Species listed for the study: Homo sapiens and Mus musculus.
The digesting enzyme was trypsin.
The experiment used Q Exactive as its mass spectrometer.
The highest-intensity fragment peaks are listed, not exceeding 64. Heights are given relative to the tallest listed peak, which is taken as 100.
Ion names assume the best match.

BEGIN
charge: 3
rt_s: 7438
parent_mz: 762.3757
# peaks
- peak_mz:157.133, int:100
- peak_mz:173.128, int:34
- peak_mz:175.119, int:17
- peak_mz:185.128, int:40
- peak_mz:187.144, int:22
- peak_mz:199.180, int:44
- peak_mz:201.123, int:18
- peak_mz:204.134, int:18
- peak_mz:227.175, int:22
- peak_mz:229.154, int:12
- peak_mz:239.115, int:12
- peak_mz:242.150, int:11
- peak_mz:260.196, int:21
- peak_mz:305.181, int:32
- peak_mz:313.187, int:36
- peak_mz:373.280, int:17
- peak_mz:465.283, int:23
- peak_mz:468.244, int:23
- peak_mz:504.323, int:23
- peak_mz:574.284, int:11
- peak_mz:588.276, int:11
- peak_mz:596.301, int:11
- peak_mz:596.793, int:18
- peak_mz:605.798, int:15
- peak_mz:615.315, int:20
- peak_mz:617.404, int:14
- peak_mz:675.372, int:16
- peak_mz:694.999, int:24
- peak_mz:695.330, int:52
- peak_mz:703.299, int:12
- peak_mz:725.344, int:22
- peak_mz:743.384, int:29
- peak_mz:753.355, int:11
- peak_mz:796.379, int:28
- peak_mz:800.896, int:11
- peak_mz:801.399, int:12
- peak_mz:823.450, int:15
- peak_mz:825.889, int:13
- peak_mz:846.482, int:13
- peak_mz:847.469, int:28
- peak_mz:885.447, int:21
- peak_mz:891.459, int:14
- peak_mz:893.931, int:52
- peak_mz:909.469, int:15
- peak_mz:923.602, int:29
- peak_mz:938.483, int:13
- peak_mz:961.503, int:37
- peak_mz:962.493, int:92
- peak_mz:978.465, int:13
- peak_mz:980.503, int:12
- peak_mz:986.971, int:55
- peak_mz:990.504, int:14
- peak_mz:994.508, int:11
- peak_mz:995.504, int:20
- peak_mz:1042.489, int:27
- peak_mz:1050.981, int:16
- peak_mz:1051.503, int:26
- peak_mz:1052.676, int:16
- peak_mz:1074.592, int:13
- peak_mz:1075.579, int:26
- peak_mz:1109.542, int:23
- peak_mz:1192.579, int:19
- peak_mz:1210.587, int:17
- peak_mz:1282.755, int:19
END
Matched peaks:
* 204.134 = y2 +GK
* 305.181 = y3 +T
* 468.244 = y4 +Y
* 615.315 = y5 +F
* 891.459 = y7 +YL
* 743.384 = y12(2+)
* 800.896 = y13(2+) +D
* 893.931 = y15(2+) +GE
* 986.971 = y16(2+) +W
* 185.128 = b2 +AI
* 313.187 = b3 +Q
* 978.465 = y16-NH3(2+)
* 1042.489 = y17-NH3(2+)
* 157.133 = a2
* 801.399 = y13(2+)+i
Putative IDs:
- AIQWGEDGRPFHYLFYTGK | 99%
Chemical formula: C109H149N27O28 | Precursor mass error: -0.6 ppm | Matched intensity: 32% | Bond coverage: 10 of 18 | Species: Homo sapiens | Neutral mass: 2284.105 Da
Likely co-fragmented peptide: IITHPNFNGNTLDNDIMLIK (3+, m/z 761.73): b2 227.175, y2 260.196, y3 373.280, b4 465.283, y4 504.323, y5 617.404, b7 823.450, y8 961.503, b9 994.508, y9 1074.592